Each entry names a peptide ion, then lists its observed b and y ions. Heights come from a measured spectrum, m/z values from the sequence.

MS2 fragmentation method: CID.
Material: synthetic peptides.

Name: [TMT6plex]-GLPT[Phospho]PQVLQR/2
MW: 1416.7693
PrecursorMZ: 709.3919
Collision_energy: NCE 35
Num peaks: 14
287.192 6 b1
400.276 20 b2
416.262 5 y3
515.330 5 y4
566.300 1 y9++
643.389 1 y5
678.343 15 b4
740.441 100 y6
903.454 4 b6
921.455 5 y7
1002.522 4 b7
1018.508 11 y8
1115.606 1 b8
1243.665 3 b9

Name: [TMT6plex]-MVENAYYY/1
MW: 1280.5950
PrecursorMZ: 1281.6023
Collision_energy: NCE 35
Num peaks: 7
361.211 2 b1
460.279 8 b2
589.322 18 b3
703.365 31 b4
774.402 64 b5
937.465 100 b6
1100.528 92 b7

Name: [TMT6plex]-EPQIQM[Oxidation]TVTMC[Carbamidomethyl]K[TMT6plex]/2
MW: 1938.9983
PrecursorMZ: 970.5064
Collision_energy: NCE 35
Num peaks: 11
359.213 60 b1
536.306 40 y2
584.324 20 b3
667.347 20 y3
697.408 40 b4
768.395 80 y4
791.404 100 y11++
825.467 40 b5
867.463 20 y5
1243.605 20 y8
1581.800 60 y11

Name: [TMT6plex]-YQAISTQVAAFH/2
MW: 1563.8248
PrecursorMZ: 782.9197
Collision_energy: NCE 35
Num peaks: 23
303.145 30 y2
374.182 17 y3
393.234 8 b1
445.219 18 y4
487.259 11 y9++
521.292 16 b2
522.777 6 y10++
544.288 9 y5
592.329 31 b3
672.346 2 y6
705.413 100 b4
773.394 1 y7
792.445 22 b5
860.426 12 y8
893.493 13 b6
973.510 6 y9
1021.552 46 b7
1044.547 6 y10
1120.620 49 b8
1172.606 3 y11
1191.657 50 b9
1262.694 87 b10
1409.763 81 b11

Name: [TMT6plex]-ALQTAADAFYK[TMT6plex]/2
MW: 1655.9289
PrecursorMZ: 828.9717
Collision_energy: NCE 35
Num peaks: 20
301.207 16 b1
376.276 18 y1
414.291 20 b2
539.339 23 y2
542.350 29 b3
643.398 19 b4
686.407 22 y3
714.435 24 b5
757.445 100 y4
785.472 18 b6
872.472 19 y5
900.499 87 b7
943.509 28 y6
971.536 18 b8
1014.546 26 y7
1115.593 31 y8
1118.604 17 b9
1243.652 14 y9
1281.668 11 b10
1356.736 14 y10

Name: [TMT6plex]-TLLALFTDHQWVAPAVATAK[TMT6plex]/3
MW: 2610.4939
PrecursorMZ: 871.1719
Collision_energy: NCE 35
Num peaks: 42
376.276 6 y1
444.302 3 b2
447.313 8 y2
479.300 1 y8++
548.361 12 y3
557.386 5 b3
619.398 18 y4
621.358 12 b9++
621.874 5 y10++
628.423 5 b4
685.388 70 b10++
685.903 42 y11++
718.466 8 y5
741.507 8 b5
754.433 6 y12++
778.427 87 b11++
789.503 5 y6
811.946 1 y13++
827.961 83 b12++
862.470 1 y14++
863.480 7 b13++
886.556 100 y7
888.576 8 b6
912.006 2 b14++
936.004 1 y15++
947.525 9 b15++
957.593 55 y8
989.623 4 b7
992.546 1 y16++
997.059 12 b16++
1032.578 10 b17++
1056.661 26 y9
1083.101 3 b18++
1084.607 1 y18++
1104.650 18 b8
1118.620 1 b19++
1241.709 9 b9
1242.741 22 y10
1369.768 1 b10
1370.799 3 y11
1654.915 1 b12
1725.953 2 b13

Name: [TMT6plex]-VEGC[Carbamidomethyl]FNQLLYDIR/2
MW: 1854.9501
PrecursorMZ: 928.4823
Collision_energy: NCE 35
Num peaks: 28
288.203 42 y2
329.239 11 b1
403.230 2 y3
458.281 19 b2
515.303 6 b3
517.785 1 y8++
566.293 5 y4
591.319 3 y9++
671.335 6 y10++
675.333 15 b4
679.377 6 y5
699.845 2 y11++
764.367 2 y12++
792.461 10 y6
822.402 17 b5
920.520 4 y7
936.445 6 b6
1034.563 8 y8
1064.503 18 b7
1177.587 25 b8
1181.631 6 y9
1290.671 21 b9
1341.662 4 y10
1398.683 28 y11
1453.735 9 b10
1527.726 19 y12
1568.762 100 b11
1681.846 6 b12

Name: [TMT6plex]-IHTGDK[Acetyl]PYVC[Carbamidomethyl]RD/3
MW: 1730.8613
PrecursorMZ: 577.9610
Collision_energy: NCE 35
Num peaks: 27
240.660 1 b2++
290.146 2 y2
291.184 3 b3++
319.695 2 b4++
343.254 4 b1
377.208 17 b5++
405.184 46 y6++
450.177 14 y3
462.261 100 b6++
480.313 18 b2
490.237 13 y7++
510.787 6 b7++
547.750 2 y8++
549.245 19 y4
581.361 1 b3
592.319 10 b8++
626.785 12 y10++
638.382 3 b4
641.853 6 b9++
695.314 1 y11++
712.308 16 y5
753.409 14 b5
809.361 89 y6
923.515 20 b6
979.467 6 y7
1094.494 2 y8
1151.515 1 y9

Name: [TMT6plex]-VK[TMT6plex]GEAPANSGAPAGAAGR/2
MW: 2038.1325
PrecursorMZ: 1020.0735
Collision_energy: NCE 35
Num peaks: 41
303.178 1 y3
329.239 5 b1
374.215 2 y4
431.236 7 y5
502.273 3 y6
599.326 36 y7
656.885 6 b9++
670.363 9 y8
685.396 15 b10++
686.497 34 b2
720.914 25 b11++
727.385 13 y9
743.518 12 b3
769.441 5 b12++
804.959 7 b13++
814.417 19 y10
833.470 4 b14++
855.958 54 y17++
868.988 9 b15++
872.561 81 b4
904.507 7 b16++
928.460 10 y11
933.018 13 b17++
943.598 100 b5
999.497 7 y12
1040.651 3 b6
1096.549 78 y13
1111.688 6 b7
1167.587 69 y14
1225.730 21 b8
1296.629 8 y15
1312.763 6 b9
1353.651 54 y16
1369.784 13 b10
1440.821 56 b11
1608.911 10 b13
1665.932 3 b14
1710.908 22 y17
1736.970 3 b15
1808.007 4 b16
1865.028 11 b17

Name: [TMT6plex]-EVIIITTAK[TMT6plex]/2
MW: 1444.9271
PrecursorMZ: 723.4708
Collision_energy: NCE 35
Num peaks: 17
359.213 48 b1
376.276 29 y1
447.313 28 y2
458.281 65 b2
544.368 2 y8++
548.361 34 y3
571.365 97 b3
649.408 89 y4
684.449 100 b4
762.492 84 y5
797.533 62 b5
875.576 74 y6
898.581 19 b6
988.660 54 y7
999.629 5 b7
1070.666 3 b8
1087.729 32 y8